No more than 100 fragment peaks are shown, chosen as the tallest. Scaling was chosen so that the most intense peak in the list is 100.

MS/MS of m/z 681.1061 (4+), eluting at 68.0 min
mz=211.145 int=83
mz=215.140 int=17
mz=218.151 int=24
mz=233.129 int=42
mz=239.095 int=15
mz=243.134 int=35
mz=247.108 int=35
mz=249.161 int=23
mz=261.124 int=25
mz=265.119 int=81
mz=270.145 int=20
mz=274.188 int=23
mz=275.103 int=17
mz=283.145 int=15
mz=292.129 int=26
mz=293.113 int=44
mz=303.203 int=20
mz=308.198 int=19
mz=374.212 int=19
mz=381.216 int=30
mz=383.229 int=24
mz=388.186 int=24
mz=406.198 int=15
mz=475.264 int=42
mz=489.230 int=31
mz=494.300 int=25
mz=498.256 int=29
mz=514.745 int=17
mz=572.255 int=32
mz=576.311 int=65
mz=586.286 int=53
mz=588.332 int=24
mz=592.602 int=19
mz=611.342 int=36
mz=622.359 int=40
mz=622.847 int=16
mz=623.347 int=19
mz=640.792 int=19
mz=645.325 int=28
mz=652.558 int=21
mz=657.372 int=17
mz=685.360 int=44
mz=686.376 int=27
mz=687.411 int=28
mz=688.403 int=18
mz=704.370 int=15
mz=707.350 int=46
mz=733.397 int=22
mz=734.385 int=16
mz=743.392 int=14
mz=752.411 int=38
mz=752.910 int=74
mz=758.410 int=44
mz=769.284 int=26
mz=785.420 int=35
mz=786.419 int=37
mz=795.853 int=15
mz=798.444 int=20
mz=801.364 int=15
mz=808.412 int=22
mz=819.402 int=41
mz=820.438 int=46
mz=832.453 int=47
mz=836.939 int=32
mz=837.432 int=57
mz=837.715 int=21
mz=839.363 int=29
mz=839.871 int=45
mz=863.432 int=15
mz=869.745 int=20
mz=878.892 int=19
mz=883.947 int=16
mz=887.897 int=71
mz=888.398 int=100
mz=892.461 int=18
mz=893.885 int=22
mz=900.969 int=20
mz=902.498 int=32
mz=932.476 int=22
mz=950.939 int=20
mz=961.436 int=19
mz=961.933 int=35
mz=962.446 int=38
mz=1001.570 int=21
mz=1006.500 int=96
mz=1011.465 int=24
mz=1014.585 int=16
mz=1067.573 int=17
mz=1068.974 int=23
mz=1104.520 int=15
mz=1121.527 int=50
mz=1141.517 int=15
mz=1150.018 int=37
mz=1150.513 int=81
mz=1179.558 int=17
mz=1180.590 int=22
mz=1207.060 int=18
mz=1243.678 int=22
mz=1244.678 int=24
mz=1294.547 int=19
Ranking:
#1 IPTALDFYQTSLRDPAFYQLYAK (confidence 0.99)
PTMs: none; Molecular formula: C129H189N29O36; Calculated mass: 2720.3850 Da; Explained intensity: 15%; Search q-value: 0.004; Species: Galleria mellonella; Peptide ends: one end was not made by the enzyme
Explained peaks:
218.151  y(2)
381.216  y(3)
494.300  y(4)
622.359  y(5)
785.420  y(6)
786.419  y(13)²⁺
836.939  y(14)²⁺
900.969  y(15)²⁺
211.145  b(2)
383.229  b(4)
611.342  b(6)
758.410  b(7)
734.385  y(12)-NH3²⁺
892.461  y(15)-NH3²⁺

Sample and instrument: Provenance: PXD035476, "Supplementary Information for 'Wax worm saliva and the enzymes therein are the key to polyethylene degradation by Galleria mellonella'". The specimen is from Galleria mellonella. Peptides were produced with trypsin as the protease. Spectra from Q Exactive HF.